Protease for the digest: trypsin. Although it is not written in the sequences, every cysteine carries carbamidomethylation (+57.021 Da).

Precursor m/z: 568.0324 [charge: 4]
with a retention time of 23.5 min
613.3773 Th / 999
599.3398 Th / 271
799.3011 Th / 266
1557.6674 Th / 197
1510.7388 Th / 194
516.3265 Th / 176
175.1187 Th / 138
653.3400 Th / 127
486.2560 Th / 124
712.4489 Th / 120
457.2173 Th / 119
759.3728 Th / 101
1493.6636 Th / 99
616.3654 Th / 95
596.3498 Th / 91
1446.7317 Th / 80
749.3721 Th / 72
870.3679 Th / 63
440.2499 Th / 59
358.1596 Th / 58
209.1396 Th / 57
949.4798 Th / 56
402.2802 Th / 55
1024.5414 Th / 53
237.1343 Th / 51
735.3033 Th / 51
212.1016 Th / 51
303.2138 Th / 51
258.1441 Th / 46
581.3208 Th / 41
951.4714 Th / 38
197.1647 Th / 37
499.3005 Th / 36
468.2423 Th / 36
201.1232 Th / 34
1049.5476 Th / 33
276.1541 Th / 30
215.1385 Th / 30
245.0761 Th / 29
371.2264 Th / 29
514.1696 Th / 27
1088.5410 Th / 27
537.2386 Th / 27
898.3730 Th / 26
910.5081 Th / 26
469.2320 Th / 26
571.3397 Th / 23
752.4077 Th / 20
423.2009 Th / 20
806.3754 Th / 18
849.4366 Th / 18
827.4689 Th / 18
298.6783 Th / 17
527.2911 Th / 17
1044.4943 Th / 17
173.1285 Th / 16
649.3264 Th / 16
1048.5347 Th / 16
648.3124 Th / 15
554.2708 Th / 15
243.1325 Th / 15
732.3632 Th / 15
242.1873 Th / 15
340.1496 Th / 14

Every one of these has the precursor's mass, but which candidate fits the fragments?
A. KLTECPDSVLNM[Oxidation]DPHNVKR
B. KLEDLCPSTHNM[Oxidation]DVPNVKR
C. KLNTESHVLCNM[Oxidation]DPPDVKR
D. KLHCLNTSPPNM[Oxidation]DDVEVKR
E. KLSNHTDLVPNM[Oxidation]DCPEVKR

(B)

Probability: 0.99
Fragment matches: [(175.12, "y1"), (212.10, "int(PN)"), (215.14, "int(LE-CO)"), (242.19, "b2"), (243.13, "int(LE)"), (245.08, "int(ED)"), (298.68, "y5-NH3(2+)"), (303.21, "y2"), (340.15, "int(LED-H2O)"), (358.16, "int(LED)"), (371.23, "b3"), (402.28, "y3"), (423.20, "int(PSTH)"), (468.24, "b4-H2O"), (469.23, "b4-NH3"), (486.26, "b4"), (499.30, "y4-NH3"), (514.17, "int(HNM[Oxidation]D)"), (516.33, "y4"), (537.24, "int(PSTHN)"), (581.32, "b5-H2O"), (596.35, "y5-NH3"), (599.34, "b5"), (613.38, "y5"), (648.31, "b11(2+)"), (712.45, "y6"), (759.37, "b6"), (827.47, "y7"), (910.51, "y8-CH4SO"), (1044.49, "b9"), (1088.54, "y9"), (1493.66, "b13-CH4SO"), (1510.74, "y13"), (1557.67, "b13")]
Probably mixed in: HVGYPVVTVTEKDEK, 3+, precursor 567.63. Ions: b2 237.13, y2 276.15, b4 457.22, b5 554.27, b6 653.34, y6 749.37, b7 752.41, y8 949.48